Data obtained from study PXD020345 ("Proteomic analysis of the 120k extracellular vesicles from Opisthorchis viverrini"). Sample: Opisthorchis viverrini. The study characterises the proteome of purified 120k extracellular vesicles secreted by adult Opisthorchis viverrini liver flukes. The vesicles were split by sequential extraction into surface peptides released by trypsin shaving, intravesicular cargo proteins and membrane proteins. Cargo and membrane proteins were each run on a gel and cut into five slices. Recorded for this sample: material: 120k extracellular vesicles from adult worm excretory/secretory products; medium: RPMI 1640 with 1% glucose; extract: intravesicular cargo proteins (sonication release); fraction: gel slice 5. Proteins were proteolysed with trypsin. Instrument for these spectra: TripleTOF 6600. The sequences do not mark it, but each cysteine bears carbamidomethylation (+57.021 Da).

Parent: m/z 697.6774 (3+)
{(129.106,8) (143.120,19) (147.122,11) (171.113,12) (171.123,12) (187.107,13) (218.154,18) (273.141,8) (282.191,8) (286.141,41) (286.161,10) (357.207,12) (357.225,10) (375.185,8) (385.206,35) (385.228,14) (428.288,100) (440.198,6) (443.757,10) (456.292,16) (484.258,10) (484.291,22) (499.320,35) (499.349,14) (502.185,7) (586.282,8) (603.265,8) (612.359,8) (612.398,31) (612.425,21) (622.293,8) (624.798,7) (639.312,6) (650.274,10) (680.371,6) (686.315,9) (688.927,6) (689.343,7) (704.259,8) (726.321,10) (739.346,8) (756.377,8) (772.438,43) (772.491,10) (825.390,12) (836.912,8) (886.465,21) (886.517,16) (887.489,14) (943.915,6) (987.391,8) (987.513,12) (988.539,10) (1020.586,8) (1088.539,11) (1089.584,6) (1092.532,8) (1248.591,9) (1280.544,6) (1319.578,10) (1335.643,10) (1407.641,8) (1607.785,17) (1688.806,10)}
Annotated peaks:
143.120 → a2
171.113 → b2
187.107 → internal VS
218.154 → y2
286.141 → b3
357.207 → a4
385.206 → b4
428.288 → y4
443.757 → y8++
484.291 → b5
499.320 → y5
612.398 → y6
624.798 → y11++
739.346 → b8-NH3
756.377 → b8
772.438 → y7
825.390 → b9-H2O
886.465 → y8
987.513 → y9
1088.539 → y10
1248.591 → y11
1319.578 → b13
1335.643 → y12
1607.785 → y15
1688.806 → y16-H2O
Assignment: GLDVVSNASCTTNCLAPLAK (very high, 99%)
Elemental formula: C86H147N25O31S2
Theoretical neutral mass: 2090.0136 Da
Explained intensity: 59%
From protein: Glyceraldehyde-3-phosphate dehydrogenase, type I (X801_03937, A0A1S8X0J2)
Measured neutral mass: 2090.010 Da